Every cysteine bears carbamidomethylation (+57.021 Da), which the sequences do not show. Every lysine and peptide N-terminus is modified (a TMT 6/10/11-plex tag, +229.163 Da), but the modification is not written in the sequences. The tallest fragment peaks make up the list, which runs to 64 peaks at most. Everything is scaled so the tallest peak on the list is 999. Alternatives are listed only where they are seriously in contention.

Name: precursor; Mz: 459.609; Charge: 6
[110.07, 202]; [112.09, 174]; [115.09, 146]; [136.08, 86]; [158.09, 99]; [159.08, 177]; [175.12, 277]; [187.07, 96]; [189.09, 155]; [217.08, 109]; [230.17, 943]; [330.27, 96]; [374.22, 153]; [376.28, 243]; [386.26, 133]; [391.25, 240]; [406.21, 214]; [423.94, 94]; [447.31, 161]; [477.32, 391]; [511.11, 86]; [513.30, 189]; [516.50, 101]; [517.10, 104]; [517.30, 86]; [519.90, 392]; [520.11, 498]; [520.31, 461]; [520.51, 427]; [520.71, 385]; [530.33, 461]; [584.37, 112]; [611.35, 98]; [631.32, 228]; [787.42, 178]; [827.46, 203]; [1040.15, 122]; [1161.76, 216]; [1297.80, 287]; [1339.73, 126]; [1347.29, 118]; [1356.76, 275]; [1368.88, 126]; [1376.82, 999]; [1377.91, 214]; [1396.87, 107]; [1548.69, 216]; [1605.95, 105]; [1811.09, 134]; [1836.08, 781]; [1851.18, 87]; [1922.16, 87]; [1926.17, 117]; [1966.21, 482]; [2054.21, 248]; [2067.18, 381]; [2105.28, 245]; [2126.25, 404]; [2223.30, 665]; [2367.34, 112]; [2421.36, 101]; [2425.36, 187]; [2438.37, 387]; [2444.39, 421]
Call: SGRPAELKVPKDRPQGSSR [secure]
Calculated monoisotopic mass: 2751.6076 Da
Cleavages seen: 11 of 18
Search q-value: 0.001
Order not fixed by the main ion series: S1-G2, A5-E6, L7-K8, P10-K11, P14-Q15, G16-S18
Peaks accounted for: y_1+ (175.12); y_4+ (406.21); y_6+ (631.32); y_7+ (787.42); y_10+ (1356.76); y_13+ (1926.17); y_15+ (2126.25); y_16+ (2223.30); b_2+ (374.22); b_3+ (530.33); b_6+ (827.46); b_8+ (1297.80); b_9+ (1396.87); b_11+ (1851.18); b_12+ (1966.21); y_1-NH3+ (158.09); y_10-NH3+ (1339.73); b_3-NH3+ (513.30); b_13-NH3+ (2105.28); a_9+ (1368.88); precursor++ (1376.82); Imm-R-NH3 (112.09); tag ion (230.17)

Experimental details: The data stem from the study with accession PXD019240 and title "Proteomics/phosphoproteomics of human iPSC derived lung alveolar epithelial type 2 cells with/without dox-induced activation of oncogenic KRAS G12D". Sample species: Homo sapiens. Experimental condition: strain: iPSC line with NKX2-1 GFP and SFTPC tdTomato reporters; material: iPSC-derived alveolar epithelial type 2 cells; genotype: doxycycline-inducible KRAS G12D in AAVS1; extract: whole proteome; tmt mix: doxycycline vs vehicle. Digest: trypsin. The instrument was Q Exactive HF-X. Processing: isotope clusters collapsed and converted to charge 1; other peaks left as measured.